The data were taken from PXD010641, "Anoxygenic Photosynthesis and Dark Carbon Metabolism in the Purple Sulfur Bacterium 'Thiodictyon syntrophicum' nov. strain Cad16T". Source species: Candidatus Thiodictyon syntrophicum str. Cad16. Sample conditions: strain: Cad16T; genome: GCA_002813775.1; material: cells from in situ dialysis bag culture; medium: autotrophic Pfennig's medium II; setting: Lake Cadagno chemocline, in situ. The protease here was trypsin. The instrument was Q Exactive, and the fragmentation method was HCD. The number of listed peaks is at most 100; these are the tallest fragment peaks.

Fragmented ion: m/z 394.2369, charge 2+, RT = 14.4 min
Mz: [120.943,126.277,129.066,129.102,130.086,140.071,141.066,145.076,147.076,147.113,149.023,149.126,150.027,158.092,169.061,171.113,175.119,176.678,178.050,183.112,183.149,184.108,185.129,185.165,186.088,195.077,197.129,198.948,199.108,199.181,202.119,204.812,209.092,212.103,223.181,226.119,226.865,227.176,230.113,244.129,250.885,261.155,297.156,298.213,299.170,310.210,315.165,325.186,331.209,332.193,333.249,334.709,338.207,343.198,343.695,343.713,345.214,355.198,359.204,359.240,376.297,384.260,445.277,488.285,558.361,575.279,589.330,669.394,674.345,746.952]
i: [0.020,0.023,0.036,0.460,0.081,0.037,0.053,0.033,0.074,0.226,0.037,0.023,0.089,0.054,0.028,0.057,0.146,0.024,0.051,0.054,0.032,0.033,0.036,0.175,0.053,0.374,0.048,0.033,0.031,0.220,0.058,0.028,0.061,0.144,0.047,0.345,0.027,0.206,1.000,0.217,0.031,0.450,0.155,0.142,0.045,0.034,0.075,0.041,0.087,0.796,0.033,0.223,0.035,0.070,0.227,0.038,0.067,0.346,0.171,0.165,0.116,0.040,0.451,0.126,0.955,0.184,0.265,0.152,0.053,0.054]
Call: TQLIANK [99%]
PTMs: none | Error: -0.9 ppm | Share of listed intensity explained: 57% | Bond coverage: 6 of 6 | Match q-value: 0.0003 | Protein match: Peptidase M16 (THSYN_19610, A0A2K8UBG6) | Protein's organism: Candidatus Thiodictyon | Order not shown by the fragments: none
Peak annotations:
- y1-H2O, 129.102
- y1-NH3, 130.086
- y1, 147.113
- internal AN-CO, 158.092
- internal IA, 185.129
- internal AN, 186.088
- internal LI-CO, 199.181
- a2, 202.119
- b2-H2O, 212.103
- internal LI, 227.176
- b2, 230.113
- y2-NH3, 244.129
- y2, 261.155
- internal LIA, 298.213
- internal IAN, 299.170
- y3-NH3, 315.165
- b3-H2O, 325.186
- y3, 332.193
- b3, 343.198
- y6++, 343.713
- y4, 445.277
- y5, 558.361
- y6-NH3, 669.394